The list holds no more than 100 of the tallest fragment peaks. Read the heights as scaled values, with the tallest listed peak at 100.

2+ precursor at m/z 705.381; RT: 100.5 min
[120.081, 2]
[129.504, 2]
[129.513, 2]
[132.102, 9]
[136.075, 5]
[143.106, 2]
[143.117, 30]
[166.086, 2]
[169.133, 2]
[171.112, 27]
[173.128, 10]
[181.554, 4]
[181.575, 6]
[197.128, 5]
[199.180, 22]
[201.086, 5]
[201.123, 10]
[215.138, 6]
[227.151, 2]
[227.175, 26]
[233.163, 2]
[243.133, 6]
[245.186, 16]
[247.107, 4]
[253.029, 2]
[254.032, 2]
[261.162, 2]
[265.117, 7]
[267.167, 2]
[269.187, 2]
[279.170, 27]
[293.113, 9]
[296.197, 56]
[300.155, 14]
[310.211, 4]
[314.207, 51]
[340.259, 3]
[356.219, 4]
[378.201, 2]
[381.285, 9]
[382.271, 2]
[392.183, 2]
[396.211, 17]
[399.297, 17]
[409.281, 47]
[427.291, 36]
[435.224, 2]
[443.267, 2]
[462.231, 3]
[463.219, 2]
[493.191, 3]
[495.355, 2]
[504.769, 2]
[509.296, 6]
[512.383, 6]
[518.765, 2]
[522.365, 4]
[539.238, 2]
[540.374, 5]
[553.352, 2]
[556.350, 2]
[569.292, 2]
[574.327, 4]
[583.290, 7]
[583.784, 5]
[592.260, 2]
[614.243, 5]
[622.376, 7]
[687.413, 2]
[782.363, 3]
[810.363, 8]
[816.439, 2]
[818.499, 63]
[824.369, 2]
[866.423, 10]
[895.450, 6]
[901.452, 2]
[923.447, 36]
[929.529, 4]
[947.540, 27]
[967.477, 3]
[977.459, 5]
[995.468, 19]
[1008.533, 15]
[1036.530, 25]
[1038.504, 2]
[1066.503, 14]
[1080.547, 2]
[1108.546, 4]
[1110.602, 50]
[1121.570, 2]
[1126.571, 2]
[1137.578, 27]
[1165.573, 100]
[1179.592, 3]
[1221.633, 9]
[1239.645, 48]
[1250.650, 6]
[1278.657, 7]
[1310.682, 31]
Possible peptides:
  VAEYEPVLIEIL with a sodium ion in place of a proton (+21.982 Da) (unlocalised) (prob. 90%)
Source protein: Prosaposin (PSAP, P07602)
Assignments:
132.10 y1 +L
245.19 y2 +I
396.21 y3 +E[Cation:Na]
509.30 y4 +I
622.38 y5 +L
818.50 y7 +PV
947.54 y8 +E
1110.60 y9 +Y
1239.65 y10 +E
1310.68 y11 +A
171.11 b2 +VA
300.16 b3 +E
463.22 b4 +Y
592.26 b5 +E
1165.57 b10
1278.66 b11 +I
227.18 y2-H2O
378.20 y3-H2O
929.53 y8-H2O
1221.63 y10-H2O
143.12 a2
435.22 a4
1137.58 a10
169.13 int(PV-CO)
197.13 int(PV)
201.09 int(AE)
247.11 int(IE[Cation:Na]-H2O)
265.12 int(IE[Cation:Na])
293.11 int(EY)
310.21 int(PVL)
493.19 int(AEYE)
136.08 imm. Y

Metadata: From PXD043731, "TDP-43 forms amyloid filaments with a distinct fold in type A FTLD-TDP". The sample was sourced from Homo sapiens. Proteolytic enzyme: chymotrypsin. Instrument: Orbitrap Eclipse, HCD.